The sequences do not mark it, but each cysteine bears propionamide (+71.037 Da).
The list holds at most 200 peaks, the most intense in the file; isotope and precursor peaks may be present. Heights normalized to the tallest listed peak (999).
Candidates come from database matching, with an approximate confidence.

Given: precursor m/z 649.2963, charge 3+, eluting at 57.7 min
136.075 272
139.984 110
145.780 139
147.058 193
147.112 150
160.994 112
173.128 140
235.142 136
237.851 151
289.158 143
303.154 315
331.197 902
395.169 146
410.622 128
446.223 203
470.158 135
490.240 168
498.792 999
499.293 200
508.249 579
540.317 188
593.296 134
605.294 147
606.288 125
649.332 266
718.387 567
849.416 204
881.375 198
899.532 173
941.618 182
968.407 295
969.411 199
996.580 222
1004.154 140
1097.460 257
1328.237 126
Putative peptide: EAHGLPIMESNCFDPSK
Conf.: 0.99
Formula: C83H128N22O28S2 | Precursor error: -2.0 ppm | Explained intensity: 51% | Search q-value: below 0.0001 | From protein: NADH dehydrogenase [ubiquinone] 1 beta subcomplex subunit 11, mitochondrial (NDUFB11, Q8HXG5) | Position in protein: 130-146 | Measured neutral mass: 1944.867 Da
Annotated peaks:
* 147.112 = y1
* 331.197 = y3
* 446.223 = y4
* 593.296 = y5
* 881.375 = y7
* 968.407 = y8
* 1097.460 = y9
* 395.169 = b4
* 508.249 = b5
* 605.294 = b6
* 303.154 = b6^2
* 718.387 = b7
* 849.416 = b8
* 490.240 = b5-18
* 969.411 = y8 M+1

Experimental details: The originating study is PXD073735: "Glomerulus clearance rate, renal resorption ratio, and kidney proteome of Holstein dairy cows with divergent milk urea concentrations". Taxonomy: Bos taurus. Sample details: strain: German Holstein; material: kidney cortex and medulla; medium: total mixed ration, 15% crude protein. Proteins were cut into peptides with trypsin. Instrument: Q Exactive HF.